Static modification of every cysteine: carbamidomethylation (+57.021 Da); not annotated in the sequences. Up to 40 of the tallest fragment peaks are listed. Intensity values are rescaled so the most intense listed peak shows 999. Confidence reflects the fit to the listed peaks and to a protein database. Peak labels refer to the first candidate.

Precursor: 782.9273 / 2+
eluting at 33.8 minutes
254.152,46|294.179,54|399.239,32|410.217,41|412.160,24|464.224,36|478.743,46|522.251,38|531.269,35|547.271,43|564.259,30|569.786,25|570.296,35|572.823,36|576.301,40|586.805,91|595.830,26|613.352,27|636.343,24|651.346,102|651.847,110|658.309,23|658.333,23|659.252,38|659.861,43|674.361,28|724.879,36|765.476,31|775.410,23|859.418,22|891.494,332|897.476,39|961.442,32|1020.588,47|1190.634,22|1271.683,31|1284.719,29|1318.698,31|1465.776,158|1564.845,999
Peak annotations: 294.179 -> y2 +FK; 891.494 -> y8; 1190.634 -> y11 +GNK; 595.830 -> y11(2+); 1318.698 -> y12 +Q; 659.861 -> y12(2+); 1465.776 -> y13 +F; 674.361 -> b6; 586.805 -> b11(2+); 1271.683 -> b12 +V; 636.343 -> b12(2+); 651.346 -> y12-NH3(2+); 724.879 -> y13-NH3(2+); 1564.845 -> prec; 651.847 -> y12-NH3(2+)+i
Top hit: VFQGNKPSNSIVFK, fairly high, 90%
PTMs: none
Elemental formula: C72H113N19O20
Precursor mass error: -0.6 ppm
Explained intensity: 71%
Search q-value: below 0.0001
Observed mass: 1563.840 Da
Order taken from the database: G4-K6, P7-I11, F13-K14

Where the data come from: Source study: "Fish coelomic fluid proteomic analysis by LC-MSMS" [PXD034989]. The digest was prepared with trypsin. Mass spectrometer used: timsTOF Pro.